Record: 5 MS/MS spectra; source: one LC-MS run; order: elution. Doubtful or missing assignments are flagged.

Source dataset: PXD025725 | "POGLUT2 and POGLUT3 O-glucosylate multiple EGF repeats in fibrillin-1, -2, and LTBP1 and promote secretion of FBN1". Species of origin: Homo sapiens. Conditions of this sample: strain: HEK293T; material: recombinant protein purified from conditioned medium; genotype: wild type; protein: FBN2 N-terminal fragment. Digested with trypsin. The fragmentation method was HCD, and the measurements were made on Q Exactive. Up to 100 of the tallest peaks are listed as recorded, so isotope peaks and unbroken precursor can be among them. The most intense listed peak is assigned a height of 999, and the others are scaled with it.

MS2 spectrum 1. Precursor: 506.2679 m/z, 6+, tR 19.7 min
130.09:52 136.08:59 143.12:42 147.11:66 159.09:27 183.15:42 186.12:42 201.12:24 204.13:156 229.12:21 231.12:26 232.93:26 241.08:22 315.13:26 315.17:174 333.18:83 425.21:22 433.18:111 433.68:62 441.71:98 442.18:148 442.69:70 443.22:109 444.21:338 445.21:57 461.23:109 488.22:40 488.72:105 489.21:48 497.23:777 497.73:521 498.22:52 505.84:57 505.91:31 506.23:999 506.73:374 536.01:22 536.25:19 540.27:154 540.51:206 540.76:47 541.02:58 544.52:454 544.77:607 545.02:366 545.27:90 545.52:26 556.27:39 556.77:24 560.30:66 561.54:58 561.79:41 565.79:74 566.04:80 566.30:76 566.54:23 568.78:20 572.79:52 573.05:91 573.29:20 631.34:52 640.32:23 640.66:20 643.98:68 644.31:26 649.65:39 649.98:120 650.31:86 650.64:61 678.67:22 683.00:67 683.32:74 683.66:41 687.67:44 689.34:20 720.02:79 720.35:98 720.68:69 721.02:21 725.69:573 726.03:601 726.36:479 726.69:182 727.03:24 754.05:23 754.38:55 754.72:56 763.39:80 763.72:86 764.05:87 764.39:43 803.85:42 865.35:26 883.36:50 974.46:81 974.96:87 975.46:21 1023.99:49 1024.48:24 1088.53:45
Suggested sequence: KVVEINHEDLGHDHVSHLDILAVQEGK as its M+1 isotope
Posterior probability: 90%
Modified residues: none
Peak labels: y1-NH3 130.09, y1 147.11, y2-H2O 186.12, y2 204.13, y4++ 231.12, int(QEG) 315.13, y3-H2O 315.17, y3 333.18, y4-H2O 443.22, y4-NH3 444.21, y4-NH3 13C 445.21, y4 461.23, y5 560.30, y6 631.34, b17+++ 649.65, b19+++ 725.69, b19+++ 13C 726.03, b19+++ 13C2 726.36, b19+++ 13C3 726.69, b20+++ 763.39, b20+++ 13C 763.72, b20+++ 13C2 764.05, b20+++ 13C3 764.39

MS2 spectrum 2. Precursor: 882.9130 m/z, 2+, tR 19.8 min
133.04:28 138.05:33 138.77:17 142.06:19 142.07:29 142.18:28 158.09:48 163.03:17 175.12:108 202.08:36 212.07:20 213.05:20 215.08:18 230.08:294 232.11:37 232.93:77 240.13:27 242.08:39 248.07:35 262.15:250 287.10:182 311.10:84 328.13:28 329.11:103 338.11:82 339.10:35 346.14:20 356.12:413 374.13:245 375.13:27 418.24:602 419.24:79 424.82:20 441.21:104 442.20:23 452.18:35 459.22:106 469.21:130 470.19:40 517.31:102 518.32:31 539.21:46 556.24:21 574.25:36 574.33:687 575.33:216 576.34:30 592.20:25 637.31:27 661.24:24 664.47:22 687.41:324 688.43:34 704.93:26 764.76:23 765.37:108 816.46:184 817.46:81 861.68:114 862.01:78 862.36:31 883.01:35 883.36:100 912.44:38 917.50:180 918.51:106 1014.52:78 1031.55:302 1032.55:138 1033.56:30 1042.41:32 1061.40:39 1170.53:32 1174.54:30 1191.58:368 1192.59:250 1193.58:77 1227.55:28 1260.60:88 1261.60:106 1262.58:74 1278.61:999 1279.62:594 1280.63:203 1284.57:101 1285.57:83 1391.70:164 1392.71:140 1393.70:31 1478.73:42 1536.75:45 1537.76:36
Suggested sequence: [Carbamidomethyl]-GDGSLSC[Carbamidomethyl]NTEIGVGVSR
Posterior probability: 70%
Peak labels: Imm-C(cam) 133.04, y1-NH3 158.09, y1 175.12, a2 202.08, b2-H2O 212.07, b2 230.08, int(SC[Carbamidomethyl]) 248.07, y2 262.15, b3 287.10, a4 346.14, b4-H2O 356.12, b4 374.13, b4 13C 375.13, y4 418.24, y4 13C 419.24, b5-H2O 469.21, y5 517.31, y5 13C 518.32, b6-H2O 556.24, b6 574.25, y6 574.33, y6 13C 575.33, y6 13C2 576.34, y7 687.41, y8 816.46, y8 13C 817.46, y9 917.50, y9 13C 918.51, y10-NH3 1014.52, y10 1031.55, y11-NH3 1174.54, y11 1191.58, y11 13C 1192.59, y11 13C2 1193.58, y12-H2O 1260.60, y12-NH3 1261.60, y12 1278.61, y12 13C 1279.62, y12 13C2 1280.63, y13 1391.70, y13 13C 1392.71, y14 1478.73

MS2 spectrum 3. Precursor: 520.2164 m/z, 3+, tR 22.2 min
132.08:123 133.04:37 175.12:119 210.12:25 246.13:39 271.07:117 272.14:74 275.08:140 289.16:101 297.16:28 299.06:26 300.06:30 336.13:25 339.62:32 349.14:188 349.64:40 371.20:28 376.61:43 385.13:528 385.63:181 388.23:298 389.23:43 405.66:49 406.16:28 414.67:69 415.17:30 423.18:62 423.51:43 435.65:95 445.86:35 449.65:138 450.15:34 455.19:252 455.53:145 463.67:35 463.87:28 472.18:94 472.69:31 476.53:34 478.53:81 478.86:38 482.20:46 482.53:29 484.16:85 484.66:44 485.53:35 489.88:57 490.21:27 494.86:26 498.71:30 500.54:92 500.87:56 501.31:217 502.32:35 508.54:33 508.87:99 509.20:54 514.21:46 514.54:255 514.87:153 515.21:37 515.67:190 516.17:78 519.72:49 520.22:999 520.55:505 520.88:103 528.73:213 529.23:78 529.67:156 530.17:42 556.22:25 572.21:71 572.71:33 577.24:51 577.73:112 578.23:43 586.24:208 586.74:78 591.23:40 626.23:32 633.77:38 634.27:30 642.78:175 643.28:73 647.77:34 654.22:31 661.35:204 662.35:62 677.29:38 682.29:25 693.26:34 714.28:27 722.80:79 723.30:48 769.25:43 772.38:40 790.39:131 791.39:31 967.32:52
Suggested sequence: NC[Carbamidomethyl]IDIDEC[Carbamidomethyl]LVNR plus a calcium ion in place of two protons (+37.947 Da), site not determined
Posterior probability: 90%
Peak labels: Imm-C(cam) 133.04, y1 175.12, y2-NH3 272.14, b2 275.08, y2 289.16, y3-NH3 371.20, y3 388.23, y3 13C 389.23, y11+++ 482.20, y11+++ 13C 482.53, y4 501.31, y4 13C 502.32, precursor-H2O+++ 514.21, precursor-NH3+++ 514.54, precursor-NH3+++ 13C 514.87, precursor-NH3+++ 13C2 515.21, precursor+++ 520.22, precursor+++ 13C 520.55, precursor+++ 13C2 520.88, y9-H2O++ 577.24, y9-NH3++ 577.73, y9-NH3++ 13C 578.23, y9++ 586.24, y9++ 13C 586.74, a5 626.23, y10-H2O++ 633.77, y10-H2O++ 13C 634.27, y10++ 642.78, y10++ 13C 643.28, b5 654.22, y5 661.35, y5 13C 662.35, y11-NH3++ 714.28, y11++ 722.80, y11++ 13C 723.30, b6 769.25, y6-H2O 772.38, y6 790.39, y6 13C 791.39

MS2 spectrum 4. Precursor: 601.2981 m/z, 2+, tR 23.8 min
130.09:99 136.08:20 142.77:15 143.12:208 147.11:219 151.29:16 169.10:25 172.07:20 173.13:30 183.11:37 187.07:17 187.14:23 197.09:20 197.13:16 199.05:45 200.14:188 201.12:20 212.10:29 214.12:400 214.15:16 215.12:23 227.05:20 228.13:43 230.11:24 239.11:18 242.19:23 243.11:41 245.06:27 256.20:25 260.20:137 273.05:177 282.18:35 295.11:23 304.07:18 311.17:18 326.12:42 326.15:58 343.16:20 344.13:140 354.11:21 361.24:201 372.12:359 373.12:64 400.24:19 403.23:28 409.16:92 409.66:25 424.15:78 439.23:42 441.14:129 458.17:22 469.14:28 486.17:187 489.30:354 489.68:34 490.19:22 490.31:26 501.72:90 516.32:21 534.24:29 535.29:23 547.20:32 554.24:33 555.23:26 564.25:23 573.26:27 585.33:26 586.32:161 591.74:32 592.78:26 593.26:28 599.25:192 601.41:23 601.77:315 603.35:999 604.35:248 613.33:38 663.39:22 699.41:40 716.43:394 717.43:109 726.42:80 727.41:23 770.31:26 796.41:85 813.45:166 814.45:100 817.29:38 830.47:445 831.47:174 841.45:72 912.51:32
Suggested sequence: C[Pyro-carbamidomethyl]EVNINGATLK
Posterior probability: 75%
Peak labels: y1-NH3 130.09, y1 147.11, int(NG) 172.07, int(NI-CO) 200.14, int(GAT-H2O) 212.10, int(VN) 214.12, int(VN) 13C 215.12, int(NI) 228.13, int(GAT) 230.11, y2-H2O 242.19, int(NGA) 243.11, a2 245.06, y2 260.20, b2 273.05, int(EVN) 343.16, a3 344.13, b3-H2O 354.11, y3 361.24, b3 372.12, b3 13C 373.12, a4 458.17, b4-NH3 469.14, b4 486.17, y5 489.30, y5 13C 490.31, y6-H2O 585.33, y6-NH3 586.32, precursor-NH3++ 592.78, b5 599.25, y6 603.35, y6 13C 604.35, y7-NH3 699.41, y7 716.43, y7 13C 717.43, b7 770.31, y8-NH3 813.45, y8-NH3 13C 814.45, y8 830.47, y8 13C 831.47, y9-NH3 912.51

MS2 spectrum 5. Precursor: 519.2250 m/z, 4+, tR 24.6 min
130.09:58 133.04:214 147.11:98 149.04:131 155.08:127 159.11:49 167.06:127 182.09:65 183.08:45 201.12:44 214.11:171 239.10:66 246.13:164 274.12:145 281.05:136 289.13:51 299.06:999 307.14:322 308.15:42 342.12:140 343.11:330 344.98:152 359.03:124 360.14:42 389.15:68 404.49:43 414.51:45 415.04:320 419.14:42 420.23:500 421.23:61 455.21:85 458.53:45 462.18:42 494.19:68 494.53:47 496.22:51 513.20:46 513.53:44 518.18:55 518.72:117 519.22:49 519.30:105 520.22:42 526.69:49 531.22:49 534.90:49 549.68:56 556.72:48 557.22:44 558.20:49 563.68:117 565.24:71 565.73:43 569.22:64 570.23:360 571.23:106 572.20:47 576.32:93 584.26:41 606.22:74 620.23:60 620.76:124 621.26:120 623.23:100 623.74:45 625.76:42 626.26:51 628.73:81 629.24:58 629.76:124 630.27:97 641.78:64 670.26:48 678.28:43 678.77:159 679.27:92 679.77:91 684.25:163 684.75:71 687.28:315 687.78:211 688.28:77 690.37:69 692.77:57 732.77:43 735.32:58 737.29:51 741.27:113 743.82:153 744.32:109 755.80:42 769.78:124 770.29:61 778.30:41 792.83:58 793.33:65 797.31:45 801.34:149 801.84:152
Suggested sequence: QAC[Carbamidomethyl]IDIDEC[Carbamidomethyl]IQNGVLC[Carbamidomethyl]K plus a calcium ion in place of two protons (+37.947 Da), site not determined
Posterior probability: 90%
Peak labels: y1-NH3 130.09, Imm-C(cam) 133.04, y1 147.11, b2-H2O 182.09, b2-NH3 183.08, y2-H2O 289.13, y2 307.14, y2 13C 308.15, b3-H2O 342.12, b3-NH3 343.11, b3 360.14, int(C[Carbamidomethyl]ID) 389.15, y3 420.23, y3 13C 421.23, b4-H2O 455.21, precursor++++ 519.22, b5-H2O 570.23, y5 576.32, y10-H2O++ 620.76, y10-H2O++ 13C 621.26, y10++ 629.76, y10++ 13C 630.27, y11-H2O++ 678.28, y11-NH3++ 678.77, y11-NH3++ 13C 679.27, y11-NH3++ 13C2 679.77, y11++ 687.28, y11++ 13C 687.78, y11++ 13C2 688.28, y6 690.37, y12-NH3++ 735.32, y12++ 743.82, y12++ 13C 744.32, y13-NH3++ 792.83, y13-NH3++ 13C 793.33, y13++ 801.34, y13++ 13C 801.84